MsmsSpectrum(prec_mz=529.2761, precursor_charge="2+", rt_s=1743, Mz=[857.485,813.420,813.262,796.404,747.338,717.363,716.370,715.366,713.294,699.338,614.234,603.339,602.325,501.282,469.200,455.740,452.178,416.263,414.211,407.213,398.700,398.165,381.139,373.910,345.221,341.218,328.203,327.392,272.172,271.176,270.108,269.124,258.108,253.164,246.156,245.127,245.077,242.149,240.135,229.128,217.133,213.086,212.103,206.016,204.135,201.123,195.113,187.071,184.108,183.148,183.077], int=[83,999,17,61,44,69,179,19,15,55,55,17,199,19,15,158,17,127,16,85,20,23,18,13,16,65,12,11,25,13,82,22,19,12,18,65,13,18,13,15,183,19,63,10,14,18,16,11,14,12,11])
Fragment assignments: 184.11 int PN-28 | 187.07 int GE | 195.11 int PP | 212.10 int PN | 217.13 a2 | 229.13 y2-17 | 242.15 int AVA | 245.13 b2 | 246.16 y2 | 258.11 int GEA | 269.12 int PNG | 345.22 y3 | 398.17 int PNGE | 398.70 y8-17^2 | 407.21 y8^2 | 416.26 y4 | 455.74 y9^2 | 469.20 int PNGEA | 602.33 y6 | 699.34 y7-17 | 716.37 y7 | 813.42 y8
Putative IDs:
#1 FPPNGEAVAR - 0.99
Modified residues: none; Calculated monoisotopic mass: 1056.5352 Da; Mass error: +2.3 ppm; Explained intensity: 75%; Backbone bonds with an ion: 7 of 9; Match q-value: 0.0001; Protein match: Calpain catalytic domain-containing protein (LmxM_30_0440_1, E8NHG6); Location: 220-229; Organism: Leishmania mexicana

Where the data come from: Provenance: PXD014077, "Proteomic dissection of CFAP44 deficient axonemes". The sample under study is from Leishmania mexicana MHOM/GT/2001/U1103. Experimental condition: strain: MHOM/GT/2001/U1103 Cas9 T7; material: flagellar skeletons (axonemes) of promastigotes; genotype: parental (Cas9 T7); extract: detergent- and salt-insoluble flagellar skeleton fraction. Proteins were digested with trypsin. The mass spectrometer used was Q Exactive, with HCD as the fragmentation method.